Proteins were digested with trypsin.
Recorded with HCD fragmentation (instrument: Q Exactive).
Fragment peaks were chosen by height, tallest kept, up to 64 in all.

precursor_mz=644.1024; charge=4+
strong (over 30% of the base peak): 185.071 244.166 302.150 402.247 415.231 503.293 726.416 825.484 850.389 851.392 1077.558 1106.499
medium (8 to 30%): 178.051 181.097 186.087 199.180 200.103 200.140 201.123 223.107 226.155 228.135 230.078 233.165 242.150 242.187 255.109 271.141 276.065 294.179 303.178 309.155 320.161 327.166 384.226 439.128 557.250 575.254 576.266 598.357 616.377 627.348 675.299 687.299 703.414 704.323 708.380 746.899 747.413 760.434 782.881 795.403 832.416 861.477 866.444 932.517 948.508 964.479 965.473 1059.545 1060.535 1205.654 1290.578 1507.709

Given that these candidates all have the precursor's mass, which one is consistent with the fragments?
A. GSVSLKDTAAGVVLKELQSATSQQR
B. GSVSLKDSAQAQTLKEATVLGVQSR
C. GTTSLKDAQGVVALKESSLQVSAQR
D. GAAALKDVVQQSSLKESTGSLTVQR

Candidate D. Count of matched b and y ions: 1 for A, 0 for B, 1 for C and 17 for D.

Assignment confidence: very high, 99%
Annotation: 200.10 b3 | 271.14 b4 | 303.18 y2 | 384.23 b5 | 402.25 y3 | 503.29 y4 | 616.38 y5 | 627.35 b7 | 703.41 y6 | 726.42 b8 | 746.90 y14²⁺ | 760.43 y7 | 825.48 b9 | 861.48 y8 | 866.44 y16-NH3²⁺ | 948.51 y9 | 1059.55 y10-H2O | 1060.54 y10-NH3 | 1077.56 y10 | 1205.65 y11